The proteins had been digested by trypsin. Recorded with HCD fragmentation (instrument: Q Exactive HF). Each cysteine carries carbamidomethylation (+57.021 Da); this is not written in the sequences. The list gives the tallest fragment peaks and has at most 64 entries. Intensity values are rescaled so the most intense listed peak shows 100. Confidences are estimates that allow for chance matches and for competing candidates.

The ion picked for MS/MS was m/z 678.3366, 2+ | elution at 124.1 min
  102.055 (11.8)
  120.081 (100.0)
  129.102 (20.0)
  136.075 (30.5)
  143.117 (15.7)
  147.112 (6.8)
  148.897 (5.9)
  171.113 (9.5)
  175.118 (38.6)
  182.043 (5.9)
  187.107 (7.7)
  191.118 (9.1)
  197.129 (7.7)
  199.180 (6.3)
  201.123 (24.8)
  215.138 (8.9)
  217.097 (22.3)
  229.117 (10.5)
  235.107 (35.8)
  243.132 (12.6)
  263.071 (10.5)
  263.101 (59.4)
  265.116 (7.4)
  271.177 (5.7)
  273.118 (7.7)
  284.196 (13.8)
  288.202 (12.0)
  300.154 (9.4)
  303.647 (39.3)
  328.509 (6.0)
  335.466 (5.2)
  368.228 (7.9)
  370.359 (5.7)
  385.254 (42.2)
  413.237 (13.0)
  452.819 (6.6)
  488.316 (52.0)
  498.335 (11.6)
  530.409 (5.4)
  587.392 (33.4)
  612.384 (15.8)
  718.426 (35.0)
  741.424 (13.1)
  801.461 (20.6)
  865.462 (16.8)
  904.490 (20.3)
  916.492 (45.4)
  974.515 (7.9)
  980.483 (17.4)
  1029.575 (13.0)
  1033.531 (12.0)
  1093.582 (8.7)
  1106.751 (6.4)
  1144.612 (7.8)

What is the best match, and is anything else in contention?
1) FDIDM[Oxidation]MVSLLR (98%)

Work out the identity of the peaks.
120.081 = imm F | 263.101 = b2 | 488.316 = y4 | 916.492 = y8-CH4SO | 175.118 = y1 | 235.107 = a2 | 718.426 = y6 | 587.392 = y5 | 201.123 = int. SL | 801.461 = y7-CH4SO | 980.483 = y8 | 865.462 = y7 | 1029.575 = y9-CH4SO | 288.202 = y2 | 263.071 = int. DM[Oxidation] | 229.117 = int. DI | 1093.582 = y9 | 187.107 = int. VS | 271.177 = y2-NH3

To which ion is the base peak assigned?
m/z 120.081 = imm F; the immonium ion of phenylalanine.

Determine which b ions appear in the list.
b2.

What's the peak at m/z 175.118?
m/z 175.118, ion y1, the last residue (R), charge 1+.